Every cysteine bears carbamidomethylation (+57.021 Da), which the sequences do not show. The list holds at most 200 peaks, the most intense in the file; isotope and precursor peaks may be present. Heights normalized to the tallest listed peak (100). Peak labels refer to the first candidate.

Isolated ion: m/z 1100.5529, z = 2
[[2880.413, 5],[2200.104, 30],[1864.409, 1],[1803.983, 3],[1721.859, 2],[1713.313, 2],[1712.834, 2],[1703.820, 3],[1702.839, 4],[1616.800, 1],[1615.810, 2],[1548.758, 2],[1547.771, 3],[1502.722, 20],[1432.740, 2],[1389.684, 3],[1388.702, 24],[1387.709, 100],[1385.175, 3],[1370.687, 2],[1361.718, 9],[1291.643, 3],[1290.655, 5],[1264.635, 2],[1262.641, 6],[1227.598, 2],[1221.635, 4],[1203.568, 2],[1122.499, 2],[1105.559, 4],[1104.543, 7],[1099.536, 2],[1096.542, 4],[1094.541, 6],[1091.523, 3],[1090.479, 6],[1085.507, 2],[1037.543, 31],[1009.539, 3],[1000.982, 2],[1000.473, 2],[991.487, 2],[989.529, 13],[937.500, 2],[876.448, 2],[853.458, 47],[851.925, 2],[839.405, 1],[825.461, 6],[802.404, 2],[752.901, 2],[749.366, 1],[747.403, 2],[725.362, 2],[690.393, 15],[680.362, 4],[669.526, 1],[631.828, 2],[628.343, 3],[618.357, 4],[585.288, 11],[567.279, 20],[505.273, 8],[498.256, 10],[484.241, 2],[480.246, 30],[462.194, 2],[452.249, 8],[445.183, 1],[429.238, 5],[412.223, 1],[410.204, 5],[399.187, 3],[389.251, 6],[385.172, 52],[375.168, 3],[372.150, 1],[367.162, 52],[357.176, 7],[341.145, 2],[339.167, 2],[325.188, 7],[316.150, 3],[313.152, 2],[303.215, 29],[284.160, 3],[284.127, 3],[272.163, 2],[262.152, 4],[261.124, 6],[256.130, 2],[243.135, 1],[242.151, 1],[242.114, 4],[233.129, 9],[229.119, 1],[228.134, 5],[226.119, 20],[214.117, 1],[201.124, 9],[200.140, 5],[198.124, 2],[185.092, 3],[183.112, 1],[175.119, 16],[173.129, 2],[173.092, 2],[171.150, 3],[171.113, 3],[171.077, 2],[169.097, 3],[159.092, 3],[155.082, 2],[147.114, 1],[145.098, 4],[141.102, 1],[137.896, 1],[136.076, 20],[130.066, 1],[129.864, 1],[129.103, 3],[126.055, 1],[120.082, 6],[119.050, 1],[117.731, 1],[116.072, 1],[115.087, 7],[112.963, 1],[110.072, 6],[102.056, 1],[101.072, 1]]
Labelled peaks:
- 175.119: y1+ +R
- 303.215: y2+ +K
- 505.273: y4+ +SD
- 618.357: y5+ +I
- 747.403: y6+ +E
- 876.448: y7+ +E
- 989.529: y8+ +L
- 1104.543: y9+ +D
- 1290.655: y11+ +SV
- 1387.709: y12+ +P
- 1502.722: y13+ +D
- 1615.810: y14+ +L
- 1702.839: y15+ +S
- 851.925: y15++
- 284.127: b3+ +(pyro)-QTA
- 385.172: b4+ +T
- 498.256: b5+ +L
- 585.288: b6+ +S
- 1096.542: b11+
- 1370.687: y12-NH3+
- 367.162: b4-H2O+
- 480.246: b5-H2O+
- 567.279: b6-H2O+
- 680.362: b7-H2O+
- 185.092: a2+
- 256.130: a3+
- 357.176: a4+
- 2200.104: precursor+
- 145.098: int TA-CO
- 155.082: int TA-H2O
- 173.092: int TA
- 173.129: int LS-CO
- 183.112: int LS-H2O
- 201.124: int LS
- 229.119: int LD
- 243.135: int LE
- 284.160: int PSV
- 316.150: int SLD
- 399.187: int DPSV
- 101.072: immonium Q
- 102.056: immonium E
- 1388.702: y12+ isotope
- 1616.800: y14+ isotope
Ranked matches:
#1 (pyro)-QTATLSLDPSVDLEEISDKR - 0.99
Modified residues: cyclisation to pyroglutamate on the N-terminus
Chemical formula: C93H154N24O37
Explained intensity: 57%
Cleavages seen: 15 of 19
Source protein: Katanin p60 ATPase-containing subunit A1 (KATNA1, Q38CB9)
Residues: 580-599
Protein's organism: Trypanosoma brucei
Observed mass: 2199.091 Da
Order not shown by the fragments: Q1-A3, S10-V11, S17-D18

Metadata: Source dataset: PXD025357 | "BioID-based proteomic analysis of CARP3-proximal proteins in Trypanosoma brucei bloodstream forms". Taxon: Trypanosoma brucei. Recorded for this sample: material: cells; time: bloodstream form. Protein cleavage by trypsin. Acquired on Q Exactive. Note that fragments of known charge are reported as if singly charged.